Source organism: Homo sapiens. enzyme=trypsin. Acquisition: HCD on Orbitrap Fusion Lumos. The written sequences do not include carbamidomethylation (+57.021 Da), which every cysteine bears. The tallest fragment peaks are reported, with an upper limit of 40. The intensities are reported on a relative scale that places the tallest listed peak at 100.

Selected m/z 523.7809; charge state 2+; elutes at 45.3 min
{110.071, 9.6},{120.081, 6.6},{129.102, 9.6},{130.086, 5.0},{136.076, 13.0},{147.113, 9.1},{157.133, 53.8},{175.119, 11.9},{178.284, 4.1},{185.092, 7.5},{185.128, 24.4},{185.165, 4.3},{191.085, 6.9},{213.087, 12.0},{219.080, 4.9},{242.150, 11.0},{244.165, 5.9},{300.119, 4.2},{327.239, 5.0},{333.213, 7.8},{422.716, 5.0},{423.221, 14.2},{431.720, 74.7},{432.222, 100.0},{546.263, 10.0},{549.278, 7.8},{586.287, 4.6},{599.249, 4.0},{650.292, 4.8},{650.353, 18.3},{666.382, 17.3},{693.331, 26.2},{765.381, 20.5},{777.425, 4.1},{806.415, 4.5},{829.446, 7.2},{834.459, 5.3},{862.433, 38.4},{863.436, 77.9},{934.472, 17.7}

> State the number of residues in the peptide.
Number of residues: 10.

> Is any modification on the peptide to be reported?
No modification to report.

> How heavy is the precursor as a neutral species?
1045.547 Da, found by subtracting 1.00728 from the m/z and multiplying the difference by 2.

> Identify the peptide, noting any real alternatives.
ALPDSMVSVK
Estimated probability: 0.99

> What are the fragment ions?
y1-H2O = 129.102; y1-NH3 = 130.086; y1 = 147.113; a2 = 157.133; b2 = 185.128; int PDS = 300.119; y3 = 333.213; y8-H2O^2+ = 422.716; y8^2+ = 431.720; y6 = 650.353; y7 = 765.381; y8 = 862.433

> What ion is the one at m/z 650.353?
m/z 650.353 corresponds to y6, i.e. the last 6 residues (SMVSVK), charge 1+.

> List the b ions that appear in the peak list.
b2.

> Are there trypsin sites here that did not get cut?
No missed cleavages.